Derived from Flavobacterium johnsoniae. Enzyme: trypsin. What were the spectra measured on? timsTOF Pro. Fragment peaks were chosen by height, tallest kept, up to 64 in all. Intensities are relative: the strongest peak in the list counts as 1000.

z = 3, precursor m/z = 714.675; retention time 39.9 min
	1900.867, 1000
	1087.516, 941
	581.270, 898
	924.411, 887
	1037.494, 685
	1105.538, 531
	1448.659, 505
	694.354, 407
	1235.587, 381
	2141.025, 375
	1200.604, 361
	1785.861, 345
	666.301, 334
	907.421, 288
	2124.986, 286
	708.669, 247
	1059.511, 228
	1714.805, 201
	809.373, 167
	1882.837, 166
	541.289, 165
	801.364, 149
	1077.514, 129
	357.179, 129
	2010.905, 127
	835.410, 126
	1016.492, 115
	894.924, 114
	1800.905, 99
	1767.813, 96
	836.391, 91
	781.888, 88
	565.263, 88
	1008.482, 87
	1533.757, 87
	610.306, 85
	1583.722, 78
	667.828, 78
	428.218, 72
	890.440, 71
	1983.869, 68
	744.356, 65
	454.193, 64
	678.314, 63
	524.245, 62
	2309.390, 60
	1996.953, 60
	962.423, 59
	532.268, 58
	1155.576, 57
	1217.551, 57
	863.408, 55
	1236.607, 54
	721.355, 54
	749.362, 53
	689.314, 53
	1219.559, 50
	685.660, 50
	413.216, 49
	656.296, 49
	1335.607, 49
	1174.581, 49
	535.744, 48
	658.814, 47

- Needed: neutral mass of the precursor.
  2141.003 Da, from (m/z − 1.00728) × 3.

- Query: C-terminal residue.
  Arginine, symbol R.

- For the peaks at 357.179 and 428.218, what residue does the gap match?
  Observed difference: 71.039. Matching residue: alanine (A). Residue mass: 71.037.

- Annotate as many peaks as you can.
  581.270 is y4; 694.354 is y5 +I; 809.373 is y6 +D; 924.411 is y7 +D; 1037.494 is y8 +L; 1235.587 is y10 +PT; 801.364 is y13++ +DHN; 1714.805 is y14 +L; 1785.861 is y15 +A; 1900.867 is y16 +D; 357.179 is b4; 428.218 is b5 +A; 541.289 is b6 +L; 907.421 is b9 +DHN; 1105.538 is b11 +PT; 1448.659 is b14 +LDD; 454.193 is y7-NH3++; 1583.722 is y13-H2O; 1767.813 is y15-H2O; 1882.837 is y16-H2O; 1996.953 is y17-NH3; 1087.516 is b11-H2O; 1200.604 is b12-H2O; 658.814 is b13-NH3++; 708.669 is p-H2O+++

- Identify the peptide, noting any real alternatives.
  AGLDALDHNPTLDDIYNER (99%)